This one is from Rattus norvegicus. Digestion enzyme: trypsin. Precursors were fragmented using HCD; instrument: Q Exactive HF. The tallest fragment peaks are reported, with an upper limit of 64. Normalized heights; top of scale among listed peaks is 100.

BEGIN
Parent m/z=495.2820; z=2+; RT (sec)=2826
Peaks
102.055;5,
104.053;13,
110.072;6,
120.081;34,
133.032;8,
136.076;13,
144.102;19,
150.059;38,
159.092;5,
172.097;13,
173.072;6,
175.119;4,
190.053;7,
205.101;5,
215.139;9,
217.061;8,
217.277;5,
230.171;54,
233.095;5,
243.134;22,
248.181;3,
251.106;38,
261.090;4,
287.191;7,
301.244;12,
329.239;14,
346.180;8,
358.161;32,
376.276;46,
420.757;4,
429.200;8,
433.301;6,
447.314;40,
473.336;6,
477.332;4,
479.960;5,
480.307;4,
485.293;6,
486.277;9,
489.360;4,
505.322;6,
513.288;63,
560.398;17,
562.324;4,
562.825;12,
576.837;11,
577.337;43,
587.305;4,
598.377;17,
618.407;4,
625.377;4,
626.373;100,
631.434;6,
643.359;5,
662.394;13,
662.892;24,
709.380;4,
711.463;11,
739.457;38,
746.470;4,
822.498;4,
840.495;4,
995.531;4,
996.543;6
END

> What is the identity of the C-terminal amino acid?
It is methionine (M).

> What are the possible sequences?
(+229.16)-GPELLTM (98%)

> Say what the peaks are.
102.055 -> Imm-E, 104.053 -> Imm-M, 150.059 -> y1, 230.171 -> intact tag, 233.095 -> y2-H2O, 251.106 -> y2, 287.191 -> b1, 346.180 -> y3-H2O, 485.293 -> a3, 486.277 -> precursor-H2O^2+, 513.288 -> b3, 598.377 -> a4, 626.373 -> b4, 711.463 -> a5, 739.457 -> b5, 822.498 -> b6-H2O

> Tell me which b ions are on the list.
b1, b3, b4 and b5.

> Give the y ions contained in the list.
y1 and y2.